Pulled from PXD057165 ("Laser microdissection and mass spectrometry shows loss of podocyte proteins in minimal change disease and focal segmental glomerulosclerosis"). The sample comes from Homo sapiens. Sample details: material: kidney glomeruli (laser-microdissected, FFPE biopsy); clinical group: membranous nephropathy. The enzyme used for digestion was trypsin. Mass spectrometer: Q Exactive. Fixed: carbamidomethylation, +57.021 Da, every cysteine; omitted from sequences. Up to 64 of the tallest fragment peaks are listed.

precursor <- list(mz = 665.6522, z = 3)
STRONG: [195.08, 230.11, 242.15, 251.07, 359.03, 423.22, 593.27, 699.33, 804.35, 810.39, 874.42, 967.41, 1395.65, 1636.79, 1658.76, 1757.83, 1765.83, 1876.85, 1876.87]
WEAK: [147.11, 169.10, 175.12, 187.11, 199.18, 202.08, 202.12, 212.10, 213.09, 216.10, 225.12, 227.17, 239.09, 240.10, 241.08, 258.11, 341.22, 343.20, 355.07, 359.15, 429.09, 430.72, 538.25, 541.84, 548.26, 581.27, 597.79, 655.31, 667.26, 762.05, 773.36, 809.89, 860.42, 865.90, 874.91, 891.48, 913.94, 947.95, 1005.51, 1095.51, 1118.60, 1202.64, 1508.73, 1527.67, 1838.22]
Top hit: TQEQISNVKYHEDFEK
Probability correct: 99%
Could also be: nothing close
PTMs: none
Elemental formula: C87H131N23O31
Theoretical neutral mass: 1993.9381 Da
Intensity explained: 55%
Bonds covered: 11 of 15
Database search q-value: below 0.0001
From protein: Isoform 2 of Nebulette (NEBL, O76041-2)
Residues: 113-128
Organism: Homo sapiens
Residues the ladder does not order: T1-Q2, S6-N7, H11-E12, F14-E15
Peak annotations:
| m/z | ion |
|---|---|
| 1765.83 | y14 |
| 230.11 | b2 |
| 1395.65 | y11 |
| 810.39 | y13-NH3^2 |
| 967.41 | y7 |
| 423.22 | y3 |
| 1876.87 | y15-NH3 |
| 804.35 | y6 |
| 874.42 | y14-H2O^2 |
| 1636.79 | y13 |
| 242.15 | internal QI |
| 212.10 | b2-H2O |
| 1095.51 | y8 |
| 1508.73 | y12 |
| 147.11 | y1 |
| 258.11 | internal QE |
| 359.15 | b3 |
| 874.91 | y14-NH3^2 |
| 538.25 | y4 |
| 240.10 | internal QE-H2O |
| 809.89 | y13-H2O^2 |
| 213.09 | b2-NH3 |
| 597.79 | y9^2 |
| 202.08 | internal SN |
| 548.26 | y8^2 |
| 202.12 | a2 |